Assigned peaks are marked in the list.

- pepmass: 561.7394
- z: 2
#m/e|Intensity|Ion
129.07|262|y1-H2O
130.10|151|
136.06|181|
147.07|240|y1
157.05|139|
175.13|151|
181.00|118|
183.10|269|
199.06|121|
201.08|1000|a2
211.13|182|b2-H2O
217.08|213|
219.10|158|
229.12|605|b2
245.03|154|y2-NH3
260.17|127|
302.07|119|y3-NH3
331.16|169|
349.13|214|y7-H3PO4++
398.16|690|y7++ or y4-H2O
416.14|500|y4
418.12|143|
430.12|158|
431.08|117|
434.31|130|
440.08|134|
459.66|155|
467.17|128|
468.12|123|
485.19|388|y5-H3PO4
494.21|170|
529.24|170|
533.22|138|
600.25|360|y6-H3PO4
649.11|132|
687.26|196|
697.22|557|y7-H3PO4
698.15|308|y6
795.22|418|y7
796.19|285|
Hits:
1) EVVPDS[Phospho]PGDK (confidence 0.99)
PTMs: phosphorylation on S6
Bond coverage: 5 of 9
Source protein: Microtubule-associated protein 1A (Map1a, P34926)
Protein positions: 593-602
Measured neutral mass: 1121.464 Da

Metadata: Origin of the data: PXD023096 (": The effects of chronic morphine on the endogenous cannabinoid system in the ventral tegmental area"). Organism of origin: Rattus norvegicus. These spectra were measured on Orbitrap Fusion Lumos. Expect fragment mass errors of up to 0.5 m/z.